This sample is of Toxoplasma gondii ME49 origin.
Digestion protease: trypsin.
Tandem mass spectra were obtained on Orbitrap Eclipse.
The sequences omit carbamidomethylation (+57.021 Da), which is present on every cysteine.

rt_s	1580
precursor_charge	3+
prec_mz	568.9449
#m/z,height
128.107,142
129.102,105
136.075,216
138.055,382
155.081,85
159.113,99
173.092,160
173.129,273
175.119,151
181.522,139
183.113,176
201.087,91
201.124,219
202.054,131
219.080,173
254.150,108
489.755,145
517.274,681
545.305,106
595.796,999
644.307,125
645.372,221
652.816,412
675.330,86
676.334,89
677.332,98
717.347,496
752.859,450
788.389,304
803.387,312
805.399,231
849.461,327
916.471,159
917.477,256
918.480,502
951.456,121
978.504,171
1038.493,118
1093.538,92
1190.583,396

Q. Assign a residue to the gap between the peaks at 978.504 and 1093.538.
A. They sit 115.034 apart, and that matches aspartate (D) (residue mass 115.027).

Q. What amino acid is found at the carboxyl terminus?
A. R (arginine).

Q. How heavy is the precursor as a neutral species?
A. Using (m/z − 1.00728) × 3, the mass is 1703.813 Da.

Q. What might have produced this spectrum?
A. VTAENPDEGFKPTSGR
Match confidence: confident

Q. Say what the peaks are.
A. 175.119 y1 | 517.274 y5 | 645.372 y6 | 849.461 y8 | 978.504 y9 | 489.755 y9(2+) | 1093.538 y10 | 1190.583 y11 | 595.796 y11(2+) | 652.816 y12(2+) | 717.347 y13(2+) | 752.859 y14(2+) | 803.387 y15(2+) | 201.124 b2 | 644.307 y12-NH3(2+) | 183.113 b2-H2O | 254.150 b3-H2O | 173.129 a2 | 155.081 int TA-H2O | 173.092 int TA | 201.087 int AE

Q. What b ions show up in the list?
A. b2.

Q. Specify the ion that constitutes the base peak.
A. What appears at m/z 595.796 is y11(2+), namely the last 11 residues (PDEGFKPTSGR), charge 2+.